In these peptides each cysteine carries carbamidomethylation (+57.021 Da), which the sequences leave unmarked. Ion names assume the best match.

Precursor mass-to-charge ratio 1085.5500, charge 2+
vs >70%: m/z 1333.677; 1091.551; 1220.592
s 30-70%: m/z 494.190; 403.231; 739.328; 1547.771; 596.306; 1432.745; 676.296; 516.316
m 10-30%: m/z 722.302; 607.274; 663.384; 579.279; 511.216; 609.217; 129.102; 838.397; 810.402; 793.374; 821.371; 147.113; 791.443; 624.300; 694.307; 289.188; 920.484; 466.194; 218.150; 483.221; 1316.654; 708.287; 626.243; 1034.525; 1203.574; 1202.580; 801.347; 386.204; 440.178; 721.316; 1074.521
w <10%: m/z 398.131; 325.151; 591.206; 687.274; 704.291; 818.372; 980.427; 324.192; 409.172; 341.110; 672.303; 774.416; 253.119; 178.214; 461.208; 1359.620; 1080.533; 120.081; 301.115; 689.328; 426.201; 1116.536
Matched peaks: no ion series assigned
Sequences that fit: none found
Measured neutral mass: 2169.085 Da

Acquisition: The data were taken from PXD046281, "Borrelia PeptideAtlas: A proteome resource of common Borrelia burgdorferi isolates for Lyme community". Source organism: Borreliella burgdorferi. Experimental condition: run type: fraction series; strain: B31-5A4; extract: total proteome, high pH reversed-phase fractionation; fraction: fraction 13.